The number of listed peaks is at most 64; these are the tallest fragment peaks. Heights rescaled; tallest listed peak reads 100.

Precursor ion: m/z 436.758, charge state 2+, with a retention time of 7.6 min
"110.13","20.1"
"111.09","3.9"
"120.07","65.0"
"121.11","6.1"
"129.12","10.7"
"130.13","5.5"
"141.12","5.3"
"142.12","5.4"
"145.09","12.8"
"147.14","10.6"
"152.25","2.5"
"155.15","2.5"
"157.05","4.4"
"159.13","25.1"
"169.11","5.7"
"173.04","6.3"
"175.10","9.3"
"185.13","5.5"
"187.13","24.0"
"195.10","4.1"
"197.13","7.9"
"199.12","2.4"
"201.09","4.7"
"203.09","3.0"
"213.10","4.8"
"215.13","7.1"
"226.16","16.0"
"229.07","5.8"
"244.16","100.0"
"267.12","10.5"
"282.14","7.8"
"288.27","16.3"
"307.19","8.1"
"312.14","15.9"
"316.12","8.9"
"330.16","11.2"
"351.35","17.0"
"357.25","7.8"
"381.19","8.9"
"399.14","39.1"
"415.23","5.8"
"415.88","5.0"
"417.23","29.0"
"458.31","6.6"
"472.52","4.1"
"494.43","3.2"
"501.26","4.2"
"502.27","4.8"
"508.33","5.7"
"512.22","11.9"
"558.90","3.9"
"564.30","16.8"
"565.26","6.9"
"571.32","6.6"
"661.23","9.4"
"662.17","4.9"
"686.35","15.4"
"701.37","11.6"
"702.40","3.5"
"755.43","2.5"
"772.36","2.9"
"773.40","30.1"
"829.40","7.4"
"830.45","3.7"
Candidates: {"VSDLTIPK": "very high"}
Mods: none
Explained intensity: 36%
Cleavages seen: 7 of 7
Neutral mass: 871.501 Da
Annotated peaks: y1-H2O at 129.12, y1 at 147.14, a2 at 159.13, b2-H2O at 169.11, b2 at 187.13, y2-H2O at 226.16, y2 at 244.16, y3 at 357.25, b4 at 415.23, y4 at 458.31, y5 at 571.32, y6 at 686.35, y7-H2O at 755.43, y7 at 773.40

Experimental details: Cell lysates digested, fractionated, analysed by LC-MS/MS on an Orbitrap Fusion Lumos. The digestion used trypsin. The instrument was Orbitrap Fusion Lumos. Fragment m/z values are accurate only to about 0.5.